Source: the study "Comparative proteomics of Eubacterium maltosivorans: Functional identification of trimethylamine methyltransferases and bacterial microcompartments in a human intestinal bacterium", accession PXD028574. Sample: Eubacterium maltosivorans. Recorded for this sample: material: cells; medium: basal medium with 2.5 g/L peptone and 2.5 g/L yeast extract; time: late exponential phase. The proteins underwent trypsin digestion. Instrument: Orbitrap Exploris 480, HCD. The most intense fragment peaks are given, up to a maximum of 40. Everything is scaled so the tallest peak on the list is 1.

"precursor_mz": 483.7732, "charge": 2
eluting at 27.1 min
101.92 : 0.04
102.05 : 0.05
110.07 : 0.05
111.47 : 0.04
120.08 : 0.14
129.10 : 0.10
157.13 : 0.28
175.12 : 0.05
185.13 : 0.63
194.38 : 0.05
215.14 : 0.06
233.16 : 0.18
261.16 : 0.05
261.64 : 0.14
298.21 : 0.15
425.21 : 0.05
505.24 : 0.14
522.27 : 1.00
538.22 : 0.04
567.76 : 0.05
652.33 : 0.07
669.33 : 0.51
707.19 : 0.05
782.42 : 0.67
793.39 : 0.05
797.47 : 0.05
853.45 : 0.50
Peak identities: y1 +R (175.12); y3 +SY (425.21); y4 +P (522.27); y4(2+) (261.64); y5 +F (669.33); y6 +L (782.42); y7 +A (853.45); b2 +IA (185.13); b3 +L (298.21); y4-NH3 (505.24); a2 (157.13); internal-LF-CO (233.16); internal-LF (261.16); imm F (120.08)
Sequence: IALFPSYR 0.99
Error: -1.7 ppm | Explained intensity: 87% | Bonds covered: 6 of 7 | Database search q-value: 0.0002 | Protein: Glutathione biosynthesis bifunctional protein GshAB (gshAB, A0A4P9CAV5) | Residues: 240-247 | Observed mass: 965.532 Da